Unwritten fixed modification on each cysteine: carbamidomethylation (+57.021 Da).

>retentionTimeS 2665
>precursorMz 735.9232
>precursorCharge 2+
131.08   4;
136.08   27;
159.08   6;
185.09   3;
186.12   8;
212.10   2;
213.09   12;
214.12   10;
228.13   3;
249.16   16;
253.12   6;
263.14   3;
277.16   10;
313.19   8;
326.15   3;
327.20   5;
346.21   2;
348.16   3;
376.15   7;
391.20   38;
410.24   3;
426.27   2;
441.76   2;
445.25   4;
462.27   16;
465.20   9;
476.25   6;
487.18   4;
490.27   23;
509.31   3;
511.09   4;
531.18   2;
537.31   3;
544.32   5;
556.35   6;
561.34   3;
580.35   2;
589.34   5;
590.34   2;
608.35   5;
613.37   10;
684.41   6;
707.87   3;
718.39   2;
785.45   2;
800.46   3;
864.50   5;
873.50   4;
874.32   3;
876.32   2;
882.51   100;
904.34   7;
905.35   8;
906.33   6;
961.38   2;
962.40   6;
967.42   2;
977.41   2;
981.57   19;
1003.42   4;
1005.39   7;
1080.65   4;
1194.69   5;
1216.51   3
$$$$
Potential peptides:
1. YINVVPTAGPLAQK	confident
PTMs: none | Molecular formula: C68H111N17O19 | Calculated mass: 1469.8242 Da | Bonds covered: 9 of 13 | Protein match: Sialic acid-binding Ig-like lectin 10 (SIGLEC10, Q96LC7) | Protein positions: 597-610 | Organism: Homo sapiens | Order not fixed by the main ion series: Y1-I2, P10-L11, A12-K14
Peak annotations: y9 = 882.51 | b3 = 391.20 | imm. Y = 136.08 | b4 = 490.27 | y10 = 981.57 | a4 = 462.27 | a2 = 249.16 | y6 = 613.37 | b2 = 277.16 | int. NV = 214.12 | int. NVV = 313.19 | int. NV-CO = 186.12 | y5 = 556.35 | y7 = 684.41 | y12 = 1194.69 | b5 = 589.34 | int. INV = 327.20 | y9-H2O = 864.50 | y11 = 1080.65 | a5 = 561.34 | int. NVVP = 410.24 | int. IN = 228.13 | y9++ = 441.76 | y8 = 785.45 | int. INVV = 426.27 | y3 = 346.21

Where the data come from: This one is from Homo sapiens. The fragments were produced by HCD.